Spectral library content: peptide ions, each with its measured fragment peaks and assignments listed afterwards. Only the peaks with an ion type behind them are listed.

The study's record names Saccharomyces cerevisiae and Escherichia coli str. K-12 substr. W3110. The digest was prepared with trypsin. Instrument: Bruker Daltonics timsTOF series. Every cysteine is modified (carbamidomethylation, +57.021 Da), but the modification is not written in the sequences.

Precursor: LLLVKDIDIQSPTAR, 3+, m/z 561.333
227.175 11 b2
229.130 11 y2-NH3
340.261 13 b3
343.199 7 int(VKD)
344.143 7 int(DID)
347.203 19 y3
427.230 6 y4-NH3
444.257 75 y4
472.236 20 int(KDID)
531.287 100 y5
622.331 23 y11++
642.319 22 y6-NH3
659.351 51 y6
663.362 5 y12-NH3++
671.874 12 y12++
682.448 12 b6
710.421 5 b13-NH3++
719.894 10 y13-NH3++
754.413 15 y7-H2O
795.529 5 b7
882.564 5 a8
887.453 27 y8
910.555 54 b8
982.521 6 y9-H2O
1000.541 26 y9
1023.633 11 b9
1097.556 8 y10-H2O
1115.570 14 y10
1226.655 10 y11-NH3
1243.640 8 y11
1342.721 4 y12
1568.917 13 y14
Estimated confidence: confident